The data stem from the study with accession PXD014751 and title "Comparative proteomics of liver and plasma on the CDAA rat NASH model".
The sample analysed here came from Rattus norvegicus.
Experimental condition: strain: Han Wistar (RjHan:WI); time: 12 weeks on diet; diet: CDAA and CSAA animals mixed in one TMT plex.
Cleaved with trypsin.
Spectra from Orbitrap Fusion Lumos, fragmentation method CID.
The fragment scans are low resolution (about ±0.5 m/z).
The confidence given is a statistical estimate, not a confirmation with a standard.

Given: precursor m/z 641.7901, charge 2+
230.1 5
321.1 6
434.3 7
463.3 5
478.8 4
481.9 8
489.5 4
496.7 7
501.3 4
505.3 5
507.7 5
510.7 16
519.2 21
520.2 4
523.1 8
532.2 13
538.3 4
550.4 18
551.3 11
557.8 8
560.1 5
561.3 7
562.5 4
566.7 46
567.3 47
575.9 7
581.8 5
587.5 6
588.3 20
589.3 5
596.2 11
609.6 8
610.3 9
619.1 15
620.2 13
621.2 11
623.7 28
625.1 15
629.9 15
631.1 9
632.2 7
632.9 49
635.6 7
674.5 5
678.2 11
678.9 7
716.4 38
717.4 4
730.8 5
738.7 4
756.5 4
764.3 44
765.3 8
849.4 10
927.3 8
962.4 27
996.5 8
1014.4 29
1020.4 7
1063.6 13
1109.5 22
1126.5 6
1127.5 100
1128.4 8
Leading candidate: (+229.16)-VC(+57.02)C(+57.02)DYSLH, almost certain
Elemental formula: C51[13C]4H84N13[15N]O17S2; Precursor mass error: -2.2 ppm; Matched intensity: 35%; Bonds covered: 4 of 7; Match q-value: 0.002; Protein match: Dihydropyrimidinase (Dpys, Q63150); Location: 125-132; Species: Rattus norvegicus
Assigned peaks: 1127.5 = b7, 632.9 = prec-18^2, 764.3 = b4, 1014.4 = b6, 1109.5 = b7-18, 519.2 = y4, 1128.4 = b7 13C, 996.5 = b6-18, 927.3 = b5, 765.3 = b4 13C, 520.2 = y4 13C, 501.3 = y4-18